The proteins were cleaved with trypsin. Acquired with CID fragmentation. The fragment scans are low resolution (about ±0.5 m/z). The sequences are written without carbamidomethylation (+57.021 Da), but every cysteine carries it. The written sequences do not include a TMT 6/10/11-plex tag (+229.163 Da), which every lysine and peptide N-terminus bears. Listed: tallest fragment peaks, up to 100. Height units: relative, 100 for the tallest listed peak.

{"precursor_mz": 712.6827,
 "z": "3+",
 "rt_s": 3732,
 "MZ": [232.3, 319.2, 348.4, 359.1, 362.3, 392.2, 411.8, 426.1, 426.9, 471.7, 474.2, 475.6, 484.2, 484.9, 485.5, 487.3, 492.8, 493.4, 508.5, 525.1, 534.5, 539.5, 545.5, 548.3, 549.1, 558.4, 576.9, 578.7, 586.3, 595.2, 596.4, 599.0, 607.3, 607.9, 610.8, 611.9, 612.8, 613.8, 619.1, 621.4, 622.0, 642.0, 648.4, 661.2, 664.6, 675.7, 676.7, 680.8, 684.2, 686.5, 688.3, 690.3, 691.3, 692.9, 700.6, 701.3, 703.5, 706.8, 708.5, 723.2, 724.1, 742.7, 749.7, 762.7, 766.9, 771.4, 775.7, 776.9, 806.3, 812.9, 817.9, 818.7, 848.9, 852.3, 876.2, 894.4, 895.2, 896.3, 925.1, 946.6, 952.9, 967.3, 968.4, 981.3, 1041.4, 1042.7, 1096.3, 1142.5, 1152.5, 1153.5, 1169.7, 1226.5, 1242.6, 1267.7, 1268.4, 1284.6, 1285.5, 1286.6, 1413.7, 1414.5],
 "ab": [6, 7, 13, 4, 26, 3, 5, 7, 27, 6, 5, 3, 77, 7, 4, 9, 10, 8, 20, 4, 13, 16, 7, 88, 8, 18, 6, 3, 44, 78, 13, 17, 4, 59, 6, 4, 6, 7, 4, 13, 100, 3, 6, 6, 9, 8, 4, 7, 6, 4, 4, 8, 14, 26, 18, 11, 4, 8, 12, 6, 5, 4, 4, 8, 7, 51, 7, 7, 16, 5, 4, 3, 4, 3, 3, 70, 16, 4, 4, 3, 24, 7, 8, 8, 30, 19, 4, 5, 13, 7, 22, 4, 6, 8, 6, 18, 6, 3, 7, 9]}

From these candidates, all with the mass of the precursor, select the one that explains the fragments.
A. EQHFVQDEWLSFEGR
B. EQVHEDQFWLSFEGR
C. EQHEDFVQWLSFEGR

EQVHEDQFWLSFEGR, candidate B. Matching the b and y ions to the spectrum gives 12 for A, 25 for B and 13 for C.

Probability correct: 99%
What each peak is: y2 = 232.3 | b1 = 359.1 | b4(2+) = 362.3 | b5(2+) = 426.9 | b6(2+) = 484.2 | b2 = 487.3 | b7-H2O(2+) = 539.5 | b7(2+) = 548.3 | a3 = 558.4 | b3 = 586.3 | y5 = 595.2 | y5 M+1 = 596.4 | b8(2+) = 622.0 | y6-H2O = 690.3 | y6-NH3 = 691.3 | precursor-H2O(3+) = 706.8 | y6 = 708.5 | b10(2+) = 771.4 | b5 = 852.3 | y7 = 894.4 | y7 M+1 = 895.2 | b13(2+) = 952.9 | b6 = 967.3 | y8 = 1041.4 | y9-NH3 = 1152.5 | y9-NH3 M+1 = 1153.5 | y9 = 1169.7 | b8 = 1242.6 | y10 = 1284.6 | y10 M+1 = 1285.5 | y11 = 1413.7